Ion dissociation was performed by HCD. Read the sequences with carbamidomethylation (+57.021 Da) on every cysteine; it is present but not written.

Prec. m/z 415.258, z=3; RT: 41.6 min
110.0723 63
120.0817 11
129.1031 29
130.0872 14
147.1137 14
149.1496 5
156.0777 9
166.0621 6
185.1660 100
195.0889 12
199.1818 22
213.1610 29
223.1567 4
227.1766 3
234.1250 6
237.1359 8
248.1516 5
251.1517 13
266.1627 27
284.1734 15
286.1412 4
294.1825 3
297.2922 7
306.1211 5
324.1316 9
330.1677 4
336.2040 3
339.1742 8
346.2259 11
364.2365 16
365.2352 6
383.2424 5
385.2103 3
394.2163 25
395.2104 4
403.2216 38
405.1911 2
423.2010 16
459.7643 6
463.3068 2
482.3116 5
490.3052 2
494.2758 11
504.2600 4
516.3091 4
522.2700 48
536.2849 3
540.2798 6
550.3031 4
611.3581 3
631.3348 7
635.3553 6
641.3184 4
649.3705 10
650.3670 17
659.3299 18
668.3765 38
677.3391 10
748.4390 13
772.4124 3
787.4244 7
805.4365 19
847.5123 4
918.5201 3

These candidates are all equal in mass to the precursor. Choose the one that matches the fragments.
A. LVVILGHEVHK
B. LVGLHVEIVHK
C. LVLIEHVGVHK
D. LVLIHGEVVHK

The answer is D, LVLIHGEVVHK. Matches (b and y ions) = 5 for A, 6 for B, 9 for C and 12 for D.

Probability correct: 99%
Identified fragments: 147.1137 (y1), 284.1734 (y2), 383.2424 (y3), 482.3116 (y4), 611.3581 (y5), 668.3765 (y6), 805.4365 (y7), 403.2216 (y7 2+), 918.5201 (y8), 459.7643 (y8 2+), 516.3091 (y9 2+), 213.1610 (b2), 129.1031 (y1-H2O), 130.0872 (y1-NH3), 266.1627 (y2-H2O), 650.3670 (y6-H2O), 787.4244 (y7-H2O), 394.2163 (y7-H2O 2+), 185.1660 (a2), 195.0889 (internal-HG), 199.1818 (internal-LI-CO), 223.1567 (internal-IH-CO), 227.1766 (internal-LI), 237.1359 (internal-VH), 251.1517 (internal-IH), 286.1412 (internal-GEV), 306.1211 (internal-HGE-H2O), 324.1316 (internal-HGE), 336.2040 (internal-VVH), 364.2365 (internal-LIH), 385.2103 (internal-GEVV), 423.2010 (internal-HGEV), 463.3068 (internal-VLIH), 110.0723 (Imm-H)